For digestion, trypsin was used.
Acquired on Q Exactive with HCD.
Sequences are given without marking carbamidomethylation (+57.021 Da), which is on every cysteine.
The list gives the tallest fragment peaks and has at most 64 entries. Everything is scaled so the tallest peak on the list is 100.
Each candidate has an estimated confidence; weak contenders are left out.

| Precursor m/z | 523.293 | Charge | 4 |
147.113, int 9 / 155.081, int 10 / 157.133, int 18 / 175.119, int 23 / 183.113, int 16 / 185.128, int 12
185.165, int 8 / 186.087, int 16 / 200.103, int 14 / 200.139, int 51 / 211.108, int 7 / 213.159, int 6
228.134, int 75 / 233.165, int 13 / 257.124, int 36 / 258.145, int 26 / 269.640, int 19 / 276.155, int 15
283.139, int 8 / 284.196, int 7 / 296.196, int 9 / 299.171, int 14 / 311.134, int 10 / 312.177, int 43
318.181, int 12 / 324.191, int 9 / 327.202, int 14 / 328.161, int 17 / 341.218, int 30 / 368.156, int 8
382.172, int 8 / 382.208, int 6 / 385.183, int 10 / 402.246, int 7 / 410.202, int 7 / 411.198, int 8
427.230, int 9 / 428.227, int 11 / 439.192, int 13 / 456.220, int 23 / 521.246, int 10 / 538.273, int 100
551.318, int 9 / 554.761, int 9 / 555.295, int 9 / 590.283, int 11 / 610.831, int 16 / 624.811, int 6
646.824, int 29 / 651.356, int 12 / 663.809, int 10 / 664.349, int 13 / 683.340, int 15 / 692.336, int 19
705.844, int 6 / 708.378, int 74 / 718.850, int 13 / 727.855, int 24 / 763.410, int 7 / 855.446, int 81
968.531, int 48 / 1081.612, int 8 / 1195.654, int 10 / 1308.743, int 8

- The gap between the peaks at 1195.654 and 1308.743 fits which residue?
  Here the gap is 113.089, a match for leucine or isoleucine (L/I) with its residue mass of 113.084.

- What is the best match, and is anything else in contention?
  GAAGQAVQVLNILFGLPEHR
Chance of being right: 99%

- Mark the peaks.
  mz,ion
175.119,y1
185.165,internal-VL-CO
186.087,internal-GQ
200.103,b3
200.139,internal-VQ-CO
213.159,internal-VL
228.134,internal-VQ
257.124,b4
269.640,y4(2+)
299.171,internal-QAV
312.177,y2
318.181,internal-LFG
327.202,internal-VQV
328.161,internal-AAGQ
341.218,internal-QVL
368.156,b5-NH3
385.183,b5
427.230,internal-QAVQ
428.227,y7(2+)
439.192,b6-NH3
456.220,b6
521.246,y4-NH3
538.273,y4
651.356,y5
683.340,b8
708.378,y6
855.446,y7
968.531,y8
1081.612,y9
1195.654,y10
1308.743,y11

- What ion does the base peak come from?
  The annotation at m/z 538.273 is y4, which stands for the last 4 residues (PEHR), charge 1+.

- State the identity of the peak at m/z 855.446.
  At m/z 855.446 the ion is y7, which denotes the last 7 residues (FGLPEHR), charge 1+.

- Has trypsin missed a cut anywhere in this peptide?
  No site was missed.

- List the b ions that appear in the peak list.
  b3, b4, b5, b6 and b8.